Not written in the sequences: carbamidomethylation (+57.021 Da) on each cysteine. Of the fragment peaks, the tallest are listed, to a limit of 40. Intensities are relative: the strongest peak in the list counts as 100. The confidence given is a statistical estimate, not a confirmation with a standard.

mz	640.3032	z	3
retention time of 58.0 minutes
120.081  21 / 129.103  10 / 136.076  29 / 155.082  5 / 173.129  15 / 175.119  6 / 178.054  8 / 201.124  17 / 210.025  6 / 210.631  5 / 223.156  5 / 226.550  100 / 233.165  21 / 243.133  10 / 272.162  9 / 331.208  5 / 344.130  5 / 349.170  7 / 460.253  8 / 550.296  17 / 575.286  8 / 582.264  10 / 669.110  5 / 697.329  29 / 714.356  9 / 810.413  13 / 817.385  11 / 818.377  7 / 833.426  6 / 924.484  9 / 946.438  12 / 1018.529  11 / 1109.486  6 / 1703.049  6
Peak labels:
ion	m/z
y1 +R	175.119
y3 +VG	331.208
y4 +E	460.253
y5 +D	575.286
y7 +NQ	817.385
y8 +E	946.438
y9 +Y	1109.486
b5	550.296
b6 +M[+15.9949]	697.329
b6++	349.170
b7 +I	810.413
a2	223.156
imm(Y)	136.076
Sequence: HLDLAM[+15.9949]IYENQDEVGR
P(correct): 99%
Also possible: none found
Modifications: oxidation on M6
Chemical formula: C81H127N23O29S
Precursor error: -0.7 ppm
Source protein: NADP-dependent oxidoreductase domain-containing protein (FOMPIDRAFT_1022858, S8EC24)
Residues: 44-59
Neutral mass: 1917.888 Da

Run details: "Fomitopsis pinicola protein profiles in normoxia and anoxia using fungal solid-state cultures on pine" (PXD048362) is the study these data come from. Sample organism: Fomitopsis pinicola. The peptides result from digestion with trypsin. The measurements were made on Orbitrap Exploris 480.